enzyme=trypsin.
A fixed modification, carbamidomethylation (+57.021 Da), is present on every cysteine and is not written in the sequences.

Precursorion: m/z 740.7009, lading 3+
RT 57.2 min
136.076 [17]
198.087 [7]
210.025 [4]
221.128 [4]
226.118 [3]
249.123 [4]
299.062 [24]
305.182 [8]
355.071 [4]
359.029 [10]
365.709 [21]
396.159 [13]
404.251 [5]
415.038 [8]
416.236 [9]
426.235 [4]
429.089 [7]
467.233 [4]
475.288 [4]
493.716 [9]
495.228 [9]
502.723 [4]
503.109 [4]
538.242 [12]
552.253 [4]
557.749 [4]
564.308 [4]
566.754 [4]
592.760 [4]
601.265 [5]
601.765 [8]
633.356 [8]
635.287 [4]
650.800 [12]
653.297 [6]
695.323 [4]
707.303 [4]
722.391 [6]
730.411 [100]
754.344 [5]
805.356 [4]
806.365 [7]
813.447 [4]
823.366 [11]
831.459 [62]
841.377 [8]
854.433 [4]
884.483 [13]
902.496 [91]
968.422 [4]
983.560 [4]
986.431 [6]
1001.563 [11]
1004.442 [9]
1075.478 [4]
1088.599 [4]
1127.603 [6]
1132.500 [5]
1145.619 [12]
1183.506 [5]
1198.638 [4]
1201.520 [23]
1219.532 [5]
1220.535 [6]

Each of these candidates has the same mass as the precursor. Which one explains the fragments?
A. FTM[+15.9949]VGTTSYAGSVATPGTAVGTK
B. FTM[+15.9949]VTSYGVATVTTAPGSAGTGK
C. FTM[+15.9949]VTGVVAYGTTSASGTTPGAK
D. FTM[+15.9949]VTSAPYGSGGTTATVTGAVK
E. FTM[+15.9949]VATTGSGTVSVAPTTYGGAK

A
The b and y ion matches total 23 for A, 4 for B, 4 for C, 5 for D and 3 for E.

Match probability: 99%
Fragment annotation:
- 136.076: immonium Y
- 221.128: a2
- 249.123: b2
- 305.182: y3
- 365.709: y8 2+
- 396.159: b3
- 404.251: y4
- 416.236: y9 2+
- 426.235: int(PGTAV)
- 467.233: a4
- 475.288: y5
- 495.228: b4
- 552.253: b5
- 564.308: y13-H2O 2+
- 633.356: y7
- 635.287: b6-H2O
- 653.297: b6
- 730.411: y8
- 754.344: b7
- 813.447: y9-H2O
- 823.366: b8-H2O
- 831.459: y9
- 841.377: b8
- 854.433: y19-H2O 2+
- 884.483: y10-H2O
- 902.496: y10
- 983.560: y11-H2O
- 986.431: b9-H2O
- 1001.563: y11
- 1004.442: b9
- 1075.478: b10
- 1088.599: y12
- 1127.603: y13-H2O
- 1132.500: b11
- 1145.619: y13
- 1198.638: y14-H2O
- 1201.520: b12-H2O
- 1219.532: b12
- 1220.535: b12 M+1